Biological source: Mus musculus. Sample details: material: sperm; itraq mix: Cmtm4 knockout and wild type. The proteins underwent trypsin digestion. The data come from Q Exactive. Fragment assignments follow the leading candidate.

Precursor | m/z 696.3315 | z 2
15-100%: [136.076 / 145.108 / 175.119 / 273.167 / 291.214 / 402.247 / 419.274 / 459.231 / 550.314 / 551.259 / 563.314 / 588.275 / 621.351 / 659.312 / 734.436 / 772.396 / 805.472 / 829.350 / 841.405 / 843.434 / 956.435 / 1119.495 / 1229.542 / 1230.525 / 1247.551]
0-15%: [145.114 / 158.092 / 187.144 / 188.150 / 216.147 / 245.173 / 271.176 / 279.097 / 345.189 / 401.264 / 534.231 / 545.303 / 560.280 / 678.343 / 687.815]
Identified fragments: {"y1 +R": 175.12, "y5": 563.31, "y6 +D": 678.34, "y7 +Y": 841.41, "y8 +D": 956.44, "y9 +Y": 1119.50, "b1 +[iTRAQ4plex]-Q": 273.17, "b3 +YD": 551.26, "b5 +YD": 829.35, "y1-NH3": 158.09, "y2-NH3": 271.18, "y5-H2O": 545.30, "b3-NH3": 534.23, "a1": 245.17, "prec-NH3++": 687.82, "int YD": 279.10, "imm. Y": 136.08, "tag ion": 145.11}
Best candidate: [iTRAQ4plex]-QYDYDSSTIR 99%
PTMs: an iTRAQ 4-plex tag on the N-terminus | Matched intensity: 53% | Backbone bonds with an ion: 6 of 9 | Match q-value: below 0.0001 | Measured neutral mass: 1390.648 Da